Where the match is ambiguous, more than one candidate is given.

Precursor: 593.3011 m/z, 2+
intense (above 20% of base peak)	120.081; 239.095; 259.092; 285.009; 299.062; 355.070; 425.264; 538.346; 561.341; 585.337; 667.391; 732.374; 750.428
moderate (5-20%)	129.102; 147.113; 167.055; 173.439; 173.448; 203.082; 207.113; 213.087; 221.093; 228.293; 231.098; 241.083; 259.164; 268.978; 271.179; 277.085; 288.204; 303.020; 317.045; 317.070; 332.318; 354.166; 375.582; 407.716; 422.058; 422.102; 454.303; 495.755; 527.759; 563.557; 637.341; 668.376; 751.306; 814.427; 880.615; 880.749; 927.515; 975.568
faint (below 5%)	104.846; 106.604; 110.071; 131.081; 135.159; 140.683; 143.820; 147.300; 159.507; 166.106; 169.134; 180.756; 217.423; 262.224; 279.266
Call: EEIM[Oxidation]EIHRI
How sure: confident, 99%
Calculated mass: 1184.5860 Da; Bonds covered: 7 of 8; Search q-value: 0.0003; Protein: Basic helix-loop-helix ARNT-like protein 1 (BMAL1, O00327); Position in protein: 501-509; Residues the ladder does not order: none
Fragment matches: 110.071 -> imm H, 231.098 -> a2, 241.083 -> b2-H2O, 259.092 -> b2, 271.179 -> y2-NH3, 288.204 -> y2, 354.166 -> b3-H2O, 407.716 -> y6++, 425.264 -> y3, 527.759 -> b8++, 538.346 -> y4, 667.391 -> y5, 750.428 -> y6-CH4SO, 814.427 -> y6, 927.515 -> y7

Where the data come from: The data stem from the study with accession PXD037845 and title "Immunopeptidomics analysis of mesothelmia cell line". Species: Homo sapiens. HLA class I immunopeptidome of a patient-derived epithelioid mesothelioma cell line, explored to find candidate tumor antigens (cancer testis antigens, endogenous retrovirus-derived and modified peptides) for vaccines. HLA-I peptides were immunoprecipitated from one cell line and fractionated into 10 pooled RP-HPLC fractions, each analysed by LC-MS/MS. Protease: none. Data were collected on Orbitrap Fusion.